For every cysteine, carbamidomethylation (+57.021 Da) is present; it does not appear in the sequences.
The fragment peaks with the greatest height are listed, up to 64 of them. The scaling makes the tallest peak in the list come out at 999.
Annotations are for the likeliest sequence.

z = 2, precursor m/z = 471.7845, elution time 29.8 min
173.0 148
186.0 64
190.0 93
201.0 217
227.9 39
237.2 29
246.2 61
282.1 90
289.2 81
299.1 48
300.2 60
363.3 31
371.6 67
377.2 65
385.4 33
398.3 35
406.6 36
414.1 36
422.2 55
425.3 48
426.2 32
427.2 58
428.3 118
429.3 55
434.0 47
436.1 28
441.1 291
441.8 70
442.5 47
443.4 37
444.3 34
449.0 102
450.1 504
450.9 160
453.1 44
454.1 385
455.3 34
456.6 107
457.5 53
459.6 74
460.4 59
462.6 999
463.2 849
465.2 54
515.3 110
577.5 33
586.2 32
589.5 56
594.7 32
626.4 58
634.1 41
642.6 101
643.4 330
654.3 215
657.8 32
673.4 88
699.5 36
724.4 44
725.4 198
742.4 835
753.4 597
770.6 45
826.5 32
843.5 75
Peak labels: none
Shortlist: unassigned

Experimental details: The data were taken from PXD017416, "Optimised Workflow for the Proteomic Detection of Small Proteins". Species of origin: Bacillus subtilis subsp. subtilis str. 168. Conditions of this sample: strain: 168 trp+; material: cells; extract: Lys-C digest; method: LTQ Orbitrap Elite, CID. The technique used to fragment the peptides was CID. Fragment tolerance: 0.5 m/z.